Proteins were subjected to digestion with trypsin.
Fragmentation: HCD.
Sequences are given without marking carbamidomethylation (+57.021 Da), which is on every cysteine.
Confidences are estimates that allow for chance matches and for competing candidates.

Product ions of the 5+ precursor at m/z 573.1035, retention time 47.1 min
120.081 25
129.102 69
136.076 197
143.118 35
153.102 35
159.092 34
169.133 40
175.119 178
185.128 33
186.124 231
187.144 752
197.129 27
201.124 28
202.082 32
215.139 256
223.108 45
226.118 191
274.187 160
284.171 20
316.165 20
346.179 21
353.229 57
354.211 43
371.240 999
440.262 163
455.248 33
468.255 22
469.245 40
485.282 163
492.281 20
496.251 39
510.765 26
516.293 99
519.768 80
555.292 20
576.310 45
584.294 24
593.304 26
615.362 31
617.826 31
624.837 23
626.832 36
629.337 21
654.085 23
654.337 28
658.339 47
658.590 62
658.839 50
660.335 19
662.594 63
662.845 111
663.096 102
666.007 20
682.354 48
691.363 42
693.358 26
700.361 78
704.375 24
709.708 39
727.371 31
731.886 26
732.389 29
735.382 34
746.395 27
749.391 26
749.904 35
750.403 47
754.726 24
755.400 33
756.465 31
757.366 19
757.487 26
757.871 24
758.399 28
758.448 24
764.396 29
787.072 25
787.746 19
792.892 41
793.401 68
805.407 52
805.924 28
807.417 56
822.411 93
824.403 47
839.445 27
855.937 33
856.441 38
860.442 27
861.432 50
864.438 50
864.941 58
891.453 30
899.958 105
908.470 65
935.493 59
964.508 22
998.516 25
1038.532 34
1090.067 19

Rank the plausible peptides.
TLMGWGVRHITFVDNAKISYSNPVR, 0.99

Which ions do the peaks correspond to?
120.08 (imm F), 136.08 (imm Y), 159.09 (imm W), 175.12 (y1), 186.12 (y3(2+)), 187.14 (a2), 197.13 (b2-18), 201.12 (internal-IS), 202.08 (internal-SN), 215.14 (b2), 274.19 (y2), 346.18 (b3), 353.23 (y3-18), 354.21 (y3-17), 371.24 (y3), 468.26 (y8(2+)), 485.28 (y4), 492.28 (internal-KISY), 510.77 (b9-18(2+)), 519.77 (b9(2+)), 555.29 (y5-17), 576.31 (b10(2+)), 617.83 (b11-18(2+)), 624.84 (y11(2+)), 626.83 (b11(2+)), 682.35 (y12(2+)), 691.36 (b12-18(2+)), 700.36 (b12(2+)), 709.71 (b19(3+)), 731.89 (y13(2+)), 732.39 (y13(2+) 13C), 735.38 (y6), 749.90 (b13(2+)), 750.40 (b13(2+) 13C), 807.42 (b14(2+)), 822.41 (y7), 839.45 (y22(3+)), 855.94 (y15(2+)), 856.44 (y15(2+) 13C), 864.44 (b15(2+)), 864.94 (b15(2+) 13C), 891.45 (b16-17(2+)), 899.96 (b16(2+)), 935.49 (y8), 1038.53 (b9)

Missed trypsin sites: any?
Yes, 2; the enzyme did not cut after R8 and K17.